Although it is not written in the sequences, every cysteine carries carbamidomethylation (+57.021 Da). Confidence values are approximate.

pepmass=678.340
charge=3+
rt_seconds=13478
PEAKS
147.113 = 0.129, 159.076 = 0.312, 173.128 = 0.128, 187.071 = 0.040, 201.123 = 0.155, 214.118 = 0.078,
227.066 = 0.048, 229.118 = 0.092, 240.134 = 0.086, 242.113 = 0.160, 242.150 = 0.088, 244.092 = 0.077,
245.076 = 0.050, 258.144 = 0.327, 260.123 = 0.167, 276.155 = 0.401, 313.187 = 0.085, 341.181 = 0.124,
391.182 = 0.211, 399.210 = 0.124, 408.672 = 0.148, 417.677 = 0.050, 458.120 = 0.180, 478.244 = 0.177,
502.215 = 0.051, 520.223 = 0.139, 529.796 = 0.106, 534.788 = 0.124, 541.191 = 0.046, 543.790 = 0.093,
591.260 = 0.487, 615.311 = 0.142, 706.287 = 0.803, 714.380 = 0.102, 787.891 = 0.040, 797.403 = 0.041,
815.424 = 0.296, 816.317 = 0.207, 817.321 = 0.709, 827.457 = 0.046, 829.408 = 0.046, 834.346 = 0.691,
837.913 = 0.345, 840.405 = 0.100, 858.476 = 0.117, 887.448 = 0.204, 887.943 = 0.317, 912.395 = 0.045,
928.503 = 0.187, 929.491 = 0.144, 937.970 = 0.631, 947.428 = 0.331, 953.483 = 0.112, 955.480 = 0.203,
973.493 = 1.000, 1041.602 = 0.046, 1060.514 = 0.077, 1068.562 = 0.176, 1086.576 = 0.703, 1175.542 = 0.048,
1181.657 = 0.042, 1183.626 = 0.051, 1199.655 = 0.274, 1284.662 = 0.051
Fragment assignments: 147.113 = y1 +K; 276.155 = y2 +E; 391.182 = y3 +D; 520.223 = y4 +Q(+0.98); 591.260 = y5 +A; 706.287 = y6 +D; 834.346 = y7 +Q; 417.677 = y7^2; 947.428 = y8 +L; 1060.514 = y9 +L; 1175.542 = y10 +D; 837.913 = y14^2; 887.448 = y15^2 +V; 937.970 = y16^2 +T; 159.076 = b2 +SA; 260.123 = b3 +T; 973.493 = b9; 1086.576 = b10 +L; 543.790 = b10^2; 1199.655 = b11 +L; 258.144 = y2-H2O; 502.215 = y4-H2O; 817.321 = y7-NH3; 408.672 = y7-H2O^2; 242.113 = b3-H2O; 341.181 = b4-H2O; 955.480 = b9-H2O; 478.244 = b9-H2O^2; 1068.562 = b10-H2O; 534.788 = b10-H2O^2; 1181.657 = b11-H2O; 173.128 = TV-CO internal; 187.071 = DA internal; 201.123 = TV internal; 227.066 = ED-H2O internal; 229.118 = DL internal; 242.150 = LQ internal; 244.092 = QD internal; 245.076 = ED internal; 887.943 = y15^2+i
Possible sequences:
* SATVTRLEDLLQDAQ(+0.98)DEK - 99%
Molecular formula: C84H141N23O35
Share of listed intensity explained: 81%
Source protein: Plectin (PLEC, Q15149)
Organism: Homo sapiens

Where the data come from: The biological material was derived from Homo sapiens. Sample details: strain: U2OS; material: whole cell lysate; method: SILAC (light vs heavy arginine), Q Exactive Top10 DDA. Digestion was done with trypsin. Fragmentation | HCD.